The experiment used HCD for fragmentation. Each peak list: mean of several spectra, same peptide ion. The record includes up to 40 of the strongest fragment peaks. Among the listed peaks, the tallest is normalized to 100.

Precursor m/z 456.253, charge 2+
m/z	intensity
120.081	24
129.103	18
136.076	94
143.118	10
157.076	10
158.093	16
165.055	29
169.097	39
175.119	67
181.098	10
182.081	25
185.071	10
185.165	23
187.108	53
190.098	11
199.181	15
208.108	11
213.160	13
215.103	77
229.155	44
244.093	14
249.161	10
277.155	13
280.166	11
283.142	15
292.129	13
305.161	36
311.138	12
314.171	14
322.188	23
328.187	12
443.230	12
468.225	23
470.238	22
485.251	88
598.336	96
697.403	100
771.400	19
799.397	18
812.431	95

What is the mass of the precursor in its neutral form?
910.491 Da, the result of (m/z minus 1.00728) times 2.

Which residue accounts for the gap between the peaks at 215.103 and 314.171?
The residue matching the gap of 99.068 is valine (V), residue mass 99.068.

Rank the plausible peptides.
VDVLYFR
P(correct): 99%

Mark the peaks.
imm. F 120.081
imm. Y 136.076
y1-NH3+ 158.093
y1+ 175.119
int(VL-CO) 185.165
a2+ 187.108
int(VL) 213.160
b2+ 215.103
int(LY-CO) 249.161
int(LY) 277.155
int(YF-CO) 283.142
y2-NH3+ 305.161
int(YF) 311.138
b3+ 314.171
y2+ 322.188
int(DVL) 328.187
y3-NH3+ 468.225
y3+ 485.251
y4+ 598.336
y5+ 697.403
y6+ 812.431

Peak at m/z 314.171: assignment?
m/z 314.171 is due to b3+, that is, the first 3 residues (VDV), charge 1+.